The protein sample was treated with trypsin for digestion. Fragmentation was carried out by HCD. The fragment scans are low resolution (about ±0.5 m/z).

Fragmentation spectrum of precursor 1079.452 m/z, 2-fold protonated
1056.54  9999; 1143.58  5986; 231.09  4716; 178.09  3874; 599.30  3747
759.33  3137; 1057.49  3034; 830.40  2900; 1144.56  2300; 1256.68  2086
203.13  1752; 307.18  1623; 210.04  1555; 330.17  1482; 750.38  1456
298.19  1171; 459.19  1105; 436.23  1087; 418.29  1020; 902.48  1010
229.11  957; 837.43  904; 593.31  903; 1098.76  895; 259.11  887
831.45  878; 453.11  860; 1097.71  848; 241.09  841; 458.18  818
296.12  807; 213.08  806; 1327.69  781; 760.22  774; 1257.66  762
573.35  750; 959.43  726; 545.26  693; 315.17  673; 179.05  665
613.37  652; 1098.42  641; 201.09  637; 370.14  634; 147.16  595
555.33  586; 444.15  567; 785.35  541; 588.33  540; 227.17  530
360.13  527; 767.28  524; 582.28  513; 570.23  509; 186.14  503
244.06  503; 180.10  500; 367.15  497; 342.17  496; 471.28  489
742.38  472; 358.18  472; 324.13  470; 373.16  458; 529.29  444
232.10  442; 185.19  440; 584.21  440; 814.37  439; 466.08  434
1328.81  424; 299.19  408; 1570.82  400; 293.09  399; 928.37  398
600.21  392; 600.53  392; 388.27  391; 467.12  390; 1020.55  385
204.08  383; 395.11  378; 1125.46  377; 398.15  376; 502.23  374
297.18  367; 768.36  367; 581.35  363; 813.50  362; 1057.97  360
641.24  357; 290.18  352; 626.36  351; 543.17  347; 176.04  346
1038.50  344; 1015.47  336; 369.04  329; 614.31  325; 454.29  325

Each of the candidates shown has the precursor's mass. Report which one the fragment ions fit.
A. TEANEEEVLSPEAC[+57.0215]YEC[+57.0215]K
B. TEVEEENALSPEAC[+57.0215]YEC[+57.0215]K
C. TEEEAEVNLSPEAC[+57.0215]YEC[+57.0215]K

It's B: TEVEEENALSPEAC[+57.0215]YEC[+57.0215]K. Matching b and y ions: 16 for A, 19 for B and 15 for C.

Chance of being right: 0.99
Fragment ions: y1 at 147.16; y2 at 307.18; y3 at 436.23; y4 at 599.30; y5 at 759.33; y6 at 830.40; y7 at 959.43; y8 at 1056.54; y9 at 1143.58; y10 at 1256.68; y11 at 1327.69; y13 at 1570.82; b2 at 231.09; b3 at 330.17; b4 at 459.19; b5 at 588.33; b8 at 902.48; b9 at 1015.47; y2-NH3 at 290.18; y3-H2O at 418.29; y4-H2O at 581.35; y4-NH3 at 582.28; y5-NH3 at 742.38; y8-H2O at 1038.50; y9-H2O at 1125.46; b2-H2O at 213.08; b5-H2O at 570.23; b7-NH3 at 814.37; a2 at 203.13; y4 M+1 at 600.21; y5 M+1 at 760.22; y8 M+1 at 1057.49; y9 M+1 at 1144.56; y10 M+1 at 1257.66; y11 M+1 at 1328.81